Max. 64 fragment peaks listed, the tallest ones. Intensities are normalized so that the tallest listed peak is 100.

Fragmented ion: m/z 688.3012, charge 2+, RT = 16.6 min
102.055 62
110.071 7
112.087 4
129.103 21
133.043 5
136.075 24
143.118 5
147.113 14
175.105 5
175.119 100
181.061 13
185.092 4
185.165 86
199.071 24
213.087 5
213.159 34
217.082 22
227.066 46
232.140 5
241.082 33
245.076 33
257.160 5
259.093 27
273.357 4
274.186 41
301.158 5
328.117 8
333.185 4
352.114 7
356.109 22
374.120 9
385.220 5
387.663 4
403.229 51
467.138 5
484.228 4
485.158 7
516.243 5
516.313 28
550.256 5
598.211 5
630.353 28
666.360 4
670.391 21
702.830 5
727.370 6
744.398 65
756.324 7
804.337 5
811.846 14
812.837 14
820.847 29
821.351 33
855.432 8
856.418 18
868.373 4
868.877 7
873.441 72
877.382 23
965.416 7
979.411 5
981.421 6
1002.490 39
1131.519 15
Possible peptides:
* EDEEENNLEVR [99%]
Formula: C54H86N16O26; Theoretical neutral mass: 1374.5899 Da; Matched intensity: 60%; Backbone bonds with an ion: 9 of 10; Source protein: Dolichyl-diphosphooligosaccharide--protein glycosyltransferase subunit 1 (RPN1, P04843); Taxon: Homo sapiens; Observed mass: 1374.588 Da
Identified fragments: {"175.119": "y1+", "274.186": "y2+", "403.229": "y3+", "516.313": "y4+", "630.353": "y5+", "744.398": "y6+", "873.441": "y7+", "1002.490": "y8+", "1131.519": "y9+", "245.076": "b2+", "374.120": "b3+", "257.160": "y2-NH3+", "385.220": "y3-H2O+", "727.370": "y6-NH3+", "855.432": "y7-H2O+", "856.418": "y7-NH3+", "227.066": "b2-H2O+", "356.109": "b3-H2O+", "102.055": "a1+", "217.082": "a2+", "241.082": "internal EE-H2O", "259.093": "internal EE", "112.087": "R-NH3 immonium"}

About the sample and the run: In terms of species, the sample is from Homo sapiens. The sample: run type: fraction series; strain: Hep3B; material: cells; health: hepatocellular carcinoma; method: Q Exactive, data-dependent LC-MS/MS; fraction: fraction 2. Fragmentation | HCD.